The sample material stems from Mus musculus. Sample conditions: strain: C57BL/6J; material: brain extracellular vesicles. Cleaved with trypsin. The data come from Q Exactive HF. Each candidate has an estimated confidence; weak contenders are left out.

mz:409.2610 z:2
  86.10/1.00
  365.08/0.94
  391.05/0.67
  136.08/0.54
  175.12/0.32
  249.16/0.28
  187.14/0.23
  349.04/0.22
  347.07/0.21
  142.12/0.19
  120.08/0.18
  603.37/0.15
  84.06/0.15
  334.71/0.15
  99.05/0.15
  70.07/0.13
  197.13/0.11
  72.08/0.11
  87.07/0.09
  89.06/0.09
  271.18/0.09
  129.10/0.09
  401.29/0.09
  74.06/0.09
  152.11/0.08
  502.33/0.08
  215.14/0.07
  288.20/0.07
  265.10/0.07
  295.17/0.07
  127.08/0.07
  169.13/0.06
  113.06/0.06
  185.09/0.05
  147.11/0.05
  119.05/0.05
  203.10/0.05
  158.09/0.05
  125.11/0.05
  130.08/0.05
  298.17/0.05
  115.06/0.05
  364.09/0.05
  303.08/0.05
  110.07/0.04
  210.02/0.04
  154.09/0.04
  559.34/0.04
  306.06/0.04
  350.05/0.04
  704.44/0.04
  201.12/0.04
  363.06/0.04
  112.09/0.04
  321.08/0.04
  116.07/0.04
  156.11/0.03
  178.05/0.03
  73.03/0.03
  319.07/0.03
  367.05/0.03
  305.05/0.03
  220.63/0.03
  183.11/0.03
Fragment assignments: [(147.11, "y1"), (502.33, "y4"), (603.37, "y5"), (215.14, "b2"), (129.10, "y1-H2O"), (130.08, "y1-NH3"), (197.13, "b2-H2O"), (298.17, "b3-H2O"), (74.06, "a1"), (187.14, "a2"), (72.08, "imm V"), (86.10, "imm L/I")]
First choice: TITQVKK (65%) / LTKAEKK (15%)
The evidence is split between these peptides.